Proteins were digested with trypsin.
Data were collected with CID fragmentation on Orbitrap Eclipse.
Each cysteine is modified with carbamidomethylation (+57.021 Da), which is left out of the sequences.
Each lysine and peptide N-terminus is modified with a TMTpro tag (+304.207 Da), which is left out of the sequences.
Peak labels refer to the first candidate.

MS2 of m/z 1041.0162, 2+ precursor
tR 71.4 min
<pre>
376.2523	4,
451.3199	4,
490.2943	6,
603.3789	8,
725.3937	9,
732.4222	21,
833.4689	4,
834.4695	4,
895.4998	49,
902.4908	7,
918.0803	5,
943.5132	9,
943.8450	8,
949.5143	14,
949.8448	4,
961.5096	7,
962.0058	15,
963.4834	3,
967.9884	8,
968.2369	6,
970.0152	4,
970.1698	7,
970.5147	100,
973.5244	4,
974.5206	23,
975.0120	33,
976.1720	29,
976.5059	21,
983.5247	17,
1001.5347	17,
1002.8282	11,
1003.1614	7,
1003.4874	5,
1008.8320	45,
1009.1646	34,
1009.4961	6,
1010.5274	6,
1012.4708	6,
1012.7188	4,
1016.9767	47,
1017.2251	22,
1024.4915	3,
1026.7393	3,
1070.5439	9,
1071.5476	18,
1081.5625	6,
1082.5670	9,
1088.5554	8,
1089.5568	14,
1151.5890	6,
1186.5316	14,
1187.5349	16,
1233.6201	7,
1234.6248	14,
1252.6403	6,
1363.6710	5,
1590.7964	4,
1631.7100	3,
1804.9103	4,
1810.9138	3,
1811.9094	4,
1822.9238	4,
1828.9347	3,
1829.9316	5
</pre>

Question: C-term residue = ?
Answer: Lysine (K).

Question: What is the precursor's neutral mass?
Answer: 2080.018 Da; that is (m/z − 1.00728) times 2.

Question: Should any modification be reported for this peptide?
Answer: Yes, it has phosphorylation on S6.

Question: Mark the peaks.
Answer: 451.32 -> y1+ | 725.39 -> y3+ | 895.50 -> y5+ | 1010.53 -> y6+ | 1081.56 -> y7+ | 376.25 -> b1+ | 490.29 -> b2+ | 603.38 -> b3+ | 732.42 -> b4+ | 833.47 -> b5+ | 1186.53 -> b8+ | 902.49 -> b6-H3PO4+ | 973.52 -> b7-H3PO4+ | 1088.56 -> b8-H3PO4+ | 1187.53 -> b8+ isotope

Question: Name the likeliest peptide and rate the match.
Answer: ANIETS[Phospho]ADGLCNK
Reliability: secure